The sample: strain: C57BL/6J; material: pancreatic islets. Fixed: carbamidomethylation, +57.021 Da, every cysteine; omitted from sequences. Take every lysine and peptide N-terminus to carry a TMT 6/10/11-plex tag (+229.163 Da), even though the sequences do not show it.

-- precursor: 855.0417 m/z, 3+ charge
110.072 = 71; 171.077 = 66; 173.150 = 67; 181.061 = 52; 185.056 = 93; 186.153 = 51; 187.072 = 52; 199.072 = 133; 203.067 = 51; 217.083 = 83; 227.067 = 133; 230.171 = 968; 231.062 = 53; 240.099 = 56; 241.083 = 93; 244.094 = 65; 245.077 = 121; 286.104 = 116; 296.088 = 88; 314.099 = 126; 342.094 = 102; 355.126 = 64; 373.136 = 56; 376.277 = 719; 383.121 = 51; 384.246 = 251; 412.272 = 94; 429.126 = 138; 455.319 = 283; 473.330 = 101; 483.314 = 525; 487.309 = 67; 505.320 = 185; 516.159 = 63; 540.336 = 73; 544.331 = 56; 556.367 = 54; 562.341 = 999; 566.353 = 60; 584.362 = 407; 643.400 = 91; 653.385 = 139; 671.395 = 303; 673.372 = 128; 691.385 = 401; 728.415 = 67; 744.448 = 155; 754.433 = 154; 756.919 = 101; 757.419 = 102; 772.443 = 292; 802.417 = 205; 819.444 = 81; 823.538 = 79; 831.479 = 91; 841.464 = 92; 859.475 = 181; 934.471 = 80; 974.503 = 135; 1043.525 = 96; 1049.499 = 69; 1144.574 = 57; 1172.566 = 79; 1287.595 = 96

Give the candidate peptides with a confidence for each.
PGVTSTSDS(ph)EDEDDQEGEK
Probability: 98%

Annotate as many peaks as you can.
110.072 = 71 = none; 171.077 = 66 = none; 173.150 = 67 = none; 181.061 = 52 = none; 185.056 = 93 = internal-SD-H2O; 186.153 = 51 = none; 187.072 = 52 = internal-EG; 199.072 = 133 = none; 203.067 = 51 = internal-SD; 217.083 = 83 = internal-ED-CO; 227.067 = 133 = internal-ED-H2O; 230.171 = 968 = whole tag; 231.062 = 53 = internal-DD; 240.099 = 56 = none; 241.083 = 93 = none; 244.094 = 65 = internal-DQ; 245.077 = 121 = internal-ED; 286.104 = 116 = none; 296.088 = 88 = none; 314.099 = 126 = none; 342.094 = 102 = none; 355.126 = 64 = internal-DQE-H2O; 373.136 = 56 = internal-DQE; 376.277 = 719 = y(1); 383.121 = 51 = none; 384.246 = 251 = b(2); 412.272 = 94 = none; 429.126 = 138 = none; 455.319 = 283 = a(3); 473.330 = 101 = none; 483.314 = 525 = b(3); 487.309 = 67 = y(2)-H2O; 505.320 = 185 = y(2); 516.159 = 63 = none; 540.336 = 73 = none; 544.331 = 56 = y(3)-H2O; 556.367 = 54 = a(4); 562.341 = 999 = y(3); 566.353 = 60 = b(4)-H2O; 584.362 = 407 = b(4); 643.400 = 91 = a(5); 653.385 = 139 = b(5)-H2O; 671.395 = 303 = b(5); 673.372 = 128 = y(4)-H2O; 691.385 = 401 = y(4); 728.415 = 67 = none; 744.448 = 155 = a(6); 754.433 = 154 = b(6)-H2O; 756.919 = 101 = none; 757.419 = 102 = none; 772.443 = 292 = b(6); 802.417 = 205 = y(5)-NH3; 819.444 = 81 = y(5); 823.538 = 79 = none; 831.479 = 91 = a(7); 841.464 = 92 = b(7)-H2O; 859.475 = 181 = b(7); 934.471 = 80 = y(6); 974.503 = 135 = b(8); 1043.525 = 96 = b(9)-H3PO4; 1049.499 = 69 = y(7); 1144.574 = 57 = none; 1172.566 = 79 = b(10)-H3PO4; 1287.595 = 96 = b(11)-H3PO4